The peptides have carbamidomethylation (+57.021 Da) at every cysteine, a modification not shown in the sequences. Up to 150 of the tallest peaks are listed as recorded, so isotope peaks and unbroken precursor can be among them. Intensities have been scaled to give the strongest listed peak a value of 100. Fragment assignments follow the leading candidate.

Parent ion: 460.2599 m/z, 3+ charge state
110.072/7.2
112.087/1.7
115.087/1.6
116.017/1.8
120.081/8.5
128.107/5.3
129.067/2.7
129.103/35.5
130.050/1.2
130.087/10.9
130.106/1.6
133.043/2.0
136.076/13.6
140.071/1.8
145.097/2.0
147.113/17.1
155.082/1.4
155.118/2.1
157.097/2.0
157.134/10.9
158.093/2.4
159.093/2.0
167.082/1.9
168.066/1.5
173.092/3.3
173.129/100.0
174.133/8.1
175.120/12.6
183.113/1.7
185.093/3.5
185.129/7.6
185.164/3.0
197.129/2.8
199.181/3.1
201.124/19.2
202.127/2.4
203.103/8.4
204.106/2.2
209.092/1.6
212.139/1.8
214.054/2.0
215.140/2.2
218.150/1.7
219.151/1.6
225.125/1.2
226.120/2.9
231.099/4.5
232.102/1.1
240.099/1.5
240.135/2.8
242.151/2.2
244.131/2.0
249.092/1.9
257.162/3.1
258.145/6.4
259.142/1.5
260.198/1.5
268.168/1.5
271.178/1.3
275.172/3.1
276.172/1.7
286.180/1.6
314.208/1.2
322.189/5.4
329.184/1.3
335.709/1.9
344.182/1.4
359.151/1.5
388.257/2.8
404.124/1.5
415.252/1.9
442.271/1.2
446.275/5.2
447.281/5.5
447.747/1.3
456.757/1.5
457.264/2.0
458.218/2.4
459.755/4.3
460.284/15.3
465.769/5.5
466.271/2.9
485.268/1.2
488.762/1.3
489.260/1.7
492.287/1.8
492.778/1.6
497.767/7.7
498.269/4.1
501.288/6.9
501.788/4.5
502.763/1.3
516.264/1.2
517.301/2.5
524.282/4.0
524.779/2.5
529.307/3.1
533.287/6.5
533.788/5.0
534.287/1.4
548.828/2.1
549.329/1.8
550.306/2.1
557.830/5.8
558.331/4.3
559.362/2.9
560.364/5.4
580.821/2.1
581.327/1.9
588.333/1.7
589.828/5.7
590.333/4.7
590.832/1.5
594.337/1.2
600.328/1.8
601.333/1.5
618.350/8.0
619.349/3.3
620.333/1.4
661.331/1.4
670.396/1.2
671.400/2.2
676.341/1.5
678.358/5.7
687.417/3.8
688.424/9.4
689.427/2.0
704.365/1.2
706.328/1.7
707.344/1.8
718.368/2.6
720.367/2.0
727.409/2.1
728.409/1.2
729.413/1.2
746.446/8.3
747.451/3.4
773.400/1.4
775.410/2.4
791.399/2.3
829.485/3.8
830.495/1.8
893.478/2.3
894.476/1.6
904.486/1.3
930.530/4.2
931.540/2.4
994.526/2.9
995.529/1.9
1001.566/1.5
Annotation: y1 = 147.113 | y2 = 275.172 | y3 = 388.257 | y4 = 517.301 | y5 = 618.350 | y6 = 746.446 | y7 = 893.478 | y8 = 994.526 | y8++ = 497.767 | y9++ = 533.287 | y10++ = 589.828 | b2 = 201.124 | b3 = 314.208 | y1-H2O = 129.103 | y1-NH3 = 130.087 | y2-H2O = 257.162 | y2-NH3 = 258.145 | y7-CH4SO = 829.485 | y8-CH4SO = 930.530 | y8-CH4SO++ = 465.769 | y8-H2O++ = 488.762 | y9-CH4SO = 1001.566 | y9-CH4SO++ = 501.288 | y9-H2O++ = 524.282 | y10-CH4SO++ = 557.830 | y10-H2O++ = 580.821 | b2-H2O = 183.113 | a2 = 173.129 | internal AT-CO = 145.097 | internal AT-H2O = 155.082 | internal LA-CO = 157.134 | internal AT = 173.092 | internal LA = 185.129 | internal TE-CO = 203.103 | internal TE = 231.099 | internal LQ = 242.151 | internal TM[+15.9949] = 249.092 | internal LAT-H2O = 268.168 | internal LAT = 286.180 | internal TEL = 344.182 | y1-H2O isotope = 130.106 | a2 isotope = 174.133 | b2 isotope = 202.127 | internal TE-CO isotope = 204.106 | internal TE isotope = 232.102 | y8-CH4SO++ isotope = 466.271 | y8++ isotope = 498.269 | y9-CH4SO++ isotope = 501.788 | y9-H2O++ isotope = 524.779 | y9++ isotope = 533.788 | y9++ 2nd isotope = 534.287 | y10-CH4SO++ isotope = 558.331 | y10-H2O++ isotope = 581.327 | y10++ isotope = 590.333 | y10++ 2nd isotope = 590.832 | y5 isotope = 619.349 | y6 isotope = 747.451 | y7-CH4SO isotope = 830.495 | y7 isotope = 894.476 | y8-CH4SO isotope = 931.540 | y8 isotope = 995.529
Likeliest peptide: SLLATM[+15.9949]KTELQK
Estimated confidence: 99%
Lower-ranked matches: nothing close
Precursor mass error: +3.0 ppm
Share of listed intensity explained: 61%
Bonds covered: 10 of 11
Order not fixed by the main ion series: S1-L2

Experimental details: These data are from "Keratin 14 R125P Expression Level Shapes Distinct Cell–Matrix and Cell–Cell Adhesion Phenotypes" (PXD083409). Taxonomy: Homo sapiens. Recorded for this sample: material: integrin adhesion complexes from keratinocytes; time: 72 h culture; extract: DTBP-crosslinked integrin adhesion complex isolation, in-gel trypsin digestion. Digestion protease: trypsin. Note that the instrument was Q Exactive HF.